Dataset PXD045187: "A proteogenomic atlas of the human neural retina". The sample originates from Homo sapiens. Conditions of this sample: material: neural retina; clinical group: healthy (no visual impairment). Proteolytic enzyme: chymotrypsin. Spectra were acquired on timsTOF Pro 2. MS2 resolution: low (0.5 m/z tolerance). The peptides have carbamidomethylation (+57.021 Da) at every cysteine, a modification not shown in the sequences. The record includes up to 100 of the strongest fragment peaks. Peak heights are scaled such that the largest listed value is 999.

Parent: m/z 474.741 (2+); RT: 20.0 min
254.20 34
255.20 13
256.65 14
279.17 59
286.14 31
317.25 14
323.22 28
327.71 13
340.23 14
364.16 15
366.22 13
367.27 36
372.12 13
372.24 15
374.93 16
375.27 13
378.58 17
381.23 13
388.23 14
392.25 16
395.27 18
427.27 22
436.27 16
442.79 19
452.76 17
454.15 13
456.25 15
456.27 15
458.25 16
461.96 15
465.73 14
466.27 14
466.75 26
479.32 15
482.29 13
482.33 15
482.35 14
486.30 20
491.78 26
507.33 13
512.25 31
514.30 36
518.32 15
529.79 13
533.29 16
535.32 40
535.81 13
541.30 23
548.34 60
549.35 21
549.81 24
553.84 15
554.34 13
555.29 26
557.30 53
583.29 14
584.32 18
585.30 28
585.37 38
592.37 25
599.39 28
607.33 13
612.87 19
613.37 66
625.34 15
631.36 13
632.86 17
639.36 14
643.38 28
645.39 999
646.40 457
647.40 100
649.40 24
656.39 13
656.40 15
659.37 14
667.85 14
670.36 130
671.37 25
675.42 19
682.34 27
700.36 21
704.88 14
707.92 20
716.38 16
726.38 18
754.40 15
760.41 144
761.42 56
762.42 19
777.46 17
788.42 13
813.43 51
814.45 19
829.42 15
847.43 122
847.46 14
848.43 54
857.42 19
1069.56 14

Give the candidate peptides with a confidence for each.
TSDPRLPY (prob. 0.99)

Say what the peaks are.
279.17 [y2]; 286.14 [b3-H2O]; 323.22 [y5++]; 548.34 [y4]; 549.35 [y4 13C]; 557.30 [b5]; 645.39 [y5]; 646.40 [y5 13C]; 670.36 [b6]; 671.37 [b6 13C]; 760.41 [y6]; 761.42 [y6 13C]; 847.43 [y7]

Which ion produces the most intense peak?
The identity of the m/z 645.39 peak is y5: the last 5 residues (PRLPY), charge 1+.

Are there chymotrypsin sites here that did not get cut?
There are none.